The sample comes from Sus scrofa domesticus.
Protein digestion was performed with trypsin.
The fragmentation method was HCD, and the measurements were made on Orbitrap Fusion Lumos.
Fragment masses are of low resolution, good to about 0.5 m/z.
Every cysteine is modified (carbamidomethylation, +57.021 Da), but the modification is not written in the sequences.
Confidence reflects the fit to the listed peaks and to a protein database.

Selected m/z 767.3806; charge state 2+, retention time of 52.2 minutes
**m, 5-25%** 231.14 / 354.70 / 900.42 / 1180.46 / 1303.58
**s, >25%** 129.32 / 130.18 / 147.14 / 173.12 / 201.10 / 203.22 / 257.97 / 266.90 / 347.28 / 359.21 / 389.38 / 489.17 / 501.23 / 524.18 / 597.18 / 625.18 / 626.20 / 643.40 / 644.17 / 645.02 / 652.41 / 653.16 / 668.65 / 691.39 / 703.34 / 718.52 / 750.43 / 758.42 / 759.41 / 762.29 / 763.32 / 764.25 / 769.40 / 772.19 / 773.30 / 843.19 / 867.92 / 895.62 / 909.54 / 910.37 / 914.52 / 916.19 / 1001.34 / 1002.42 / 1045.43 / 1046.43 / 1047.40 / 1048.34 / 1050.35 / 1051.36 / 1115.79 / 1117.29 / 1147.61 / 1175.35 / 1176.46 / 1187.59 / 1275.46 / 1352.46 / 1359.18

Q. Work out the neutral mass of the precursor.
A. Result 1532.747 Da; calc: (m/z − 1.00728) × 2.

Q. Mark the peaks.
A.
147.14  y1
347.28  y3
489.17  y5
691.39  y7
762.29  y8
909.54  y9
1046.43  y10
1175.35  y11
1303.58  y12
652.41  y12++
231.14  b2
359.21  b3
625.18  b5
772.19  b6
843.19  b7
914.52  b8
1045.43  b9
1187.59  b11
643.40  y12-H2O++
203.22  a2
758.42  precursor-H2O++
626.20  b5 isotope
763.32  y8 isotope
773.30  b6 isotope

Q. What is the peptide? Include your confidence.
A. VMQEHFAAMAASLK
Confidence: 0.99

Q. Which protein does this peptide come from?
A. Collagen alpha-1(IX) chain (COL9A1, A0A8D0XSJ2), residues 769 to 782 (not unique: other genes encoding it, 5).

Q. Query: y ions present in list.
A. y1, y3, y5, y7, y8, y9, y10, y11 and y12.

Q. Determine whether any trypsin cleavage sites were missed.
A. Zero missed sites.